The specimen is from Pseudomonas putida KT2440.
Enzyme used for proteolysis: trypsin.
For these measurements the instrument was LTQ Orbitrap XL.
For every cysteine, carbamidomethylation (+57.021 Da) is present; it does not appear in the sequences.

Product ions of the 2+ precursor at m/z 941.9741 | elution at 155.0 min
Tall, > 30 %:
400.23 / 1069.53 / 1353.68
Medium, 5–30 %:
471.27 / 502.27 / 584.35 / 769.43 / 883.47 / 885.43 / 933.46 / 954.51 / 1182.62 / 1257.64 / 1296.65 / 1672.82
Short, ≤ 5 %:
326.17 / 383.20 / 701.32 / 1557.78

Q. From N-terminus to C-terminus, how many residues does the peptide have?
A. 19 residues in total.

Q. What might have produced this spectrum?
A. LPDGFGNLDANGQLAPGAR
Certainty: secure, 99%

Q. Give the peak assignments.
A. 326.17 b3 | 383.20 b4 | 400.23 y4 | 471.27 y5 | 584.35 y6 | 701.32 b7 | 769.43 y8 | 883.47 y9 | 885.43 y18++ | 933.46 prec-NH3++ | 954.51 y10 | 1069.53 y11 | 1182.62 y12 | 1296.65 y13 | 1353.68 y14 | 1557.78 y16 | 1672.82 y17

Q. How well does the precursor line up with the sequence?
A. Compared with the calculated m/z (941.9739), the error amounts to +0.2 ppm.

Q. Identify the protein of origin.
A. Aldose-ketose isomerase (yihS, Q88P39), residues 37 to 55.

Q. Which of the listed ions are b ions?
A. b3, b4 and b7.